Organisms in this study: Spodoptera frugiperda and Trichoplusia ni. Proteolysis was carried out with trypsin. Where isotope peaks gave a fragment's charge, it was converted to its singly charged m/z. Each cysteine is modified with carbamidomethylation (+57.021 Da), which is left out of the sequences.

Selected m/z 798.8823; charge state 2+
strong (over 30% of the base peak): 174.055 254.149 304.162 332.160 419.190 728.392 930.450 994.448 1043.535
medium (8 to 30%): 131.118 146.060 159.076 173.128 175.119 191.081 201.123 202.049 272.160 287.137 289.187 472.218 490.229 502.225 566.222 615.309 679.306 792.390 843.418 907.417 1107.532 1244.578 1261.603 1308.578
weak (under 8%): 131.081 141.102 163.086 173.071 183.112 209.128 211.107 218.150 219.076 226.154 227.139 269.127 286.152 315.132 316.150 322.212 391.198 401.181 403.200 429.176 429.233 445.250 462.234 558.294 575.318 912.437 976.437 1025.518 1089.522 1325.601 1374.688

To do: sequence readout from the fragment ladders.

Precursor at m/z 798.8823 and 2+, hence neutral mass 1595.750 Da.

y ions read from the C-terminal end; the starting point is water plus a proton (19.018):
y1 175.119: +156.101 = R
y2 304.162: +129.043 = E
y3 419.190: +115.028 = D
y4 566.222: +147.032 = M(+15.99)
y5 679.306: +113.084 = L/I
y6 792.390: +113.084 = L/I
y7 907.417: +115.027 = D
y8 994.448: +87.031 = S
y9 1107.532: +113.084 = L/I
y(n) 1325.601: +218.069 = possibly A + M(+15.99), or M + S
End of the y ladder to MH+: 271.16 = an unassigned stretch

b series from the N-terminal end, starting value H+ (1.007):
b2 159.076: +158.069 = possibly A + S, or G + T
b3 272.160: +113.084 = L/I
b(n) 490.229: +218.069 = possibly A + M(+15.99), or M + S

That gives [158.069 Da]L[218.069 Da]LSDLLM[+15.9949]DER; these steps do not settle the rest. Leu and Ile weigh the same, so both are written L.

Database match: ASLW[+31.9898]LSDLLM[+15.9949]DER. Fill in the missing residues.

AS weighs 158.069, for the gap of 158.069.
W[+31.9898] weighs 218.069, for the gap of 218.069.
Total: 1595.750 Da calculated, 1595.750 Da from the precursor.

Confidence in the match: 90%
Assignments: 304.162 = y2; 930.450 = y8-CH4SO; 994.448 = y8; 254.149 = b3-H2O; 1043.535 = y9-CH4SO; 332.160 = internal LW[+31.9898]; 419.190 = y3; 728.392 = y6-CH4SO; 1107.532 = y9; 175.119 = y1; 843.418 = y7-CH4SO; 792.390 = y6; 490.229 = b4; 679.306 = y5; 907.417 = y7; 615.309 = y5-CH4SO; 566.222 = y4; 173.128 = internal SL-CO; 159.076 = b2; 201.123 = internal SL; 1261.603 = y10-CH4SO; 272.160 = b3; 502.225 = y4-CH4SO; 1308.578 = y10-NH3; 472.218 = b4-H2O; 287.137 = y2-NH3; 131.081 = a2; 401.181 = y3-H2O; 462.234 = a4; 1325.601 = y10; 976.437 = y8-H2O; 316.150 = internal LSD; 286.152 = y2-H2O; 1374.688 = y11-CH4SO; 1089.522 = y9-H2O; 183.112 = internal SL-H2O; 429.233 = internal LSDL